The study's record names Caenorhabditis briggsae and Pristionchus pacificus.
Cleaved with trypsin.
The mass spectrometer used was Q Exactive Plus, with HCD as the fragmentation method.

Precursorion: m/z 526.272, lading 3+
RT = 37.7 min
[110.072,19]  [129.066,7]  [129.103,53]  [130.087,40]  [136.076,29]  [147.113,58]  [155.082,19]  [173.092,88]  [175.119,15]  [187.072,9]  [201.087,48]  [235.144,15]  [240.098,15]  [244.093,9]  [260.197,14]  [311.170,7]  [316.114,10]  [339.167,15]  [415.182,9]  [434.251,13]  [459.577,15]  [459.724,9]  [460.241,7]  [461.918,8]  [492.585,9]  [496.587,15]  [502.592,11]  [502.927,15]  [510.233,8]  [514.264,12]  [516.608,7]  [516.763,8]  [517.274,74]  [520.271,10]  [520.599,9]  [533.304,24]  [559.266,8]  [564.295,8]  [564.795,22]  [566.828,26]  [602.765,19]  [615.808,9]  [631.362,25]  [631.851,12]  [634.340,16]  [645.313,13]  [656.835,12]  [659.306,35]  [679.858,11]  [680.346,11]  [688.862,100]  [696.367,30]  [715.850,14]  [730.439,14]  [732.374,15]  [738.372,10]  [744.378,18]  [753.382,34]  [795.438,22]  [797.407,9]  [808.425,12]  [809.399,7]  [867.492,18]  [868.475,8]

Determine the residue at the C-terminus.
Lysine (K).

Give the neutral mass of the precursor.
Using (m/z − 1.00728) × 3, the mass is 1575.794 Da.

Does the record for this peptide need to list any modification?
No, nothing to report.

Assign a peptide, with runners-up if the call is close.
{"AEDEHKHVEELLK": "99%"}

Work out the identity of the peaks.
ion	m/z
y11++	688.862
a2	173.092
y1	147.113
y1-H2O	129.103
b2	201.087
y1-NH3	130.087
b11++	659.306
y12++	753.382
y9++	566.828
y5	631.362
b10++	602.765
imm. H	110.072
y7	867.492
y12-H2O++	744.378
y12+++ M+1	502.927
y11+++	459.577
y6	730.439
b12++	715.850
y2	260.197
y7++	434.251
y11-NH3++	680.346
y11-H2O++	679.858
y12+++	502.592
precursor-H2O+++	520.271
b3	316.114
precursor-NH3+++	520.599
b7-H2O++	415.182
internal-DEHK	510.233